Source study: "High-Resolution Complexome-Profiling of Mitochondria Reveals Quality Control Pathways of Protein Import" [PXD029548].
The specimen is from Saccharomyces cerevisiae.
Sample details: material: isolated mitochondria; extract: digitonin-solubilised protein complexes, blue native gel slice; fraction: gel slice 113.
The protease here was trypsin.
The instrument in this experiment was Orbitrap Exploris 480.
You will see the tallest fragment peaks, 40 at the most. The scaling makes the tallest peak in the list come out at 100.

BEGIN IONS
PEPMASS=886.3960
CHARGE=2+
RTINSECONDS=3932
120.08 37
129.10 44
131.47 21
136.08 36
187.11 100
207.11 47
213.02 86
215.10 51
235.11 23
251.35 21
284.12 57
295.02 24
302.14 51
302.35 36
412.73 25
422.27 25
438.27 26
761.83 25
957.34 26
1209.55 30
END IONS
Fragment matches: 187.11 is a2, 284.12 is b3-H2O, 302.14 is b3, 215.10 is b2, 207.11 is int(SF-CO), 129.10 is y1-H2O, 120.08 is F immonium, 136.08 is Y immonium, 1209.55 is y10, 438.27 is y3, 235.11 is int(SF)
Proposed sequence: DVSFNGSYYDADYKK, fairly confident, 90%
Mass error: +2.1 ppm | Bonds covered: 4 of 14 | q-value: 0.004 | Protein's organism: Saccharomyces cerevisiae | Neutral mass: 1770.777 Da | Residues the ladder does not order: D1-V2, F4-N5, G6-D12, Y13-K15